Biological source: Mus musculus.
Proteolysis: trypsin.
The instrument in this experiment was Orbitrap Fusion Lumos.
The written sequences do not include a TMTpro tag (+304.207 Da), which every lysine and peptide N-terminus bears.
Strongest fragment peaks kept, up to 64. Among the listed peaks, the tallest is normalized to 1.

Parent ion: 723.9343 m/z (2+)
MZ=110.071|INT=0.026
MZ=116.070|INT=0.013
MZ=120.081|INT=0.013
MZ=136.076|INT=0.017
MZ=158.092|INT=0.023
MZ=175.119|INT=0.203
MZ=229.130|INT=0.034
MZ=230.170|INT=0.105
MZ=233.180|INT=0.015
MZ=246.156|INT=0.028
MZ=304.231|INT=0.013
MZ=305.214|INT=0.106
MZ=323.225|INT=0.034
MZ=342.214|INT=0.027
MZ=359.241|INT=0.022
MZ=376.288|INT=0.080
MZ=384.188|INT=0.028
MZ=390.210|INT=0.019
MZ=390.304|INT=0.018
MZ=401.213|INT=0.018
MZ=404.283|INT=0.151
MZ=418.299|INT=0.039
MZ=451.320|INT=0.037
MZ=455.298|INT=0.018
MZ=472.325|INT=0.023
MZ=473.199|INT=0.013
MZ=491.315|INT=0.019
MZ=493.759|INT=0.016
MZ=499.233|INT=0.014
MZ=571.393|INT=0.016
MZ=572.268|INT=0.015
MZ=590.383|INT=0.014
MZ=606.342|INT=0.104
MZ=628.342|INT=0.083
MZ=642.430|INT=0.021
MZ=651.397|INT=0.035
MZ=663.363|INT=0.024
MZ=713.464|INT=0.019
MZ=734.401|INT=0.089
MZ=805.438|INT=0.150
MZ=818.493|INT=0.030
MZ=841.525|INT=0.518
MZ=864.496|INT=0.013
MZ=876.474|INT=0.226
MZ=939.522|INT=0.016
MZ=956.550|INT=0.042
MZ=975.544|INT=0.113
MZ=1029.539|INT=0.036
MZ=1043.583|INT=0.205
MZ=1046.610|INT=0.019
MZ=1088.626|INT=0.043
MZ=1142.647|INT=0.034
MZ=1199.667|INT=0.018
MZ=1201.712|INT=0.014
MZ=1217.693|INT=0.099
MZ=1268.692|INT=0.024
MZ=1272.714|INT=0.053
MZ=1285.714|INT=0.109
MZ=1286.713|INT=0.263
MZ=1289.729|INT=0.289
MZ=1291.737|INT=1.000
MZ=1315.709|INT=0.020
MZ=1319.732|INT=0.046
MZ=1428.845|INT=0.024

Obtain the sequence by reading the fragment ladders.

Taking the precursor at m/z 723.9343 with its charge of 2+, we get a neutral mass of 1445.854 Da.

y-ion series, C-terminus onward, starting at 19.018 (water plus a proton):
y1 175.119: +156.101 = R
y2 246.156: +71.037 = A
y3 359.241: +113.085 = L/I
y4 472.325: +113.084 = L/I
y5 571.393: +99.068 = V
y6 642.430: +71.037 = A
y7 713.464: +71.034 = A
y ion 841.525: +128.061 = possibly Q, or A + G (order not shown)
y ion 956.550: +115.025 = D
y ion 1043.583: +87.033 = S
Subtract the last y ion from the whole peptide (MH+): 403.28 = V with the terminal +304.21

Take a proton (1.007) as the start and read the b series from the N-terminus:
b1 404.283: +403.276 = V with the terminal +304.21
b2 491.315: +87.032 = S
b3 606.342: +115.027 = D
b4 663.363: +57.021 = G
b5 734.401: +71.038 = A
b6 805.438: +71.037 = A
b7 876.474: +71.036 = A
b8 975.544: +99.070 = V
b9 1088.626: +113.082 = L/I
b10 1201.712: +113.086 = L/I
What is left from the last b ion to MH+ less water: 227.14 = possibly A + R, or L/I + N, or Q + V (order not shown)

Match: VSDGAAAVLLAR, calculated mass 1445.853 Da. These steps cannot tell L from I.

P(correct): 0.99
Peak annotations:
mz,ion
158.092,y_1-NH3
175.119,y_1
229.130,y_2-NH3
246.156,y_2
305.214,intact tag
342.214,y_3-NH3
359.241,y_3
376.288,a_1
404.283,b_1
455.298,y_4-NH3
472.325,y_4
491.315,b_2
571.393,y_5
606.342,b_3
642.430,y_6
663.363,b_4
713.464,y_7
734.401,b_5
805.438,b_6
841.525,y_9
876.474,b_7
939.522,y_10-NH3
956.550,y_10
975.544,b_8
1043.583,y_11
1088.626,b_9
1201.712,b_10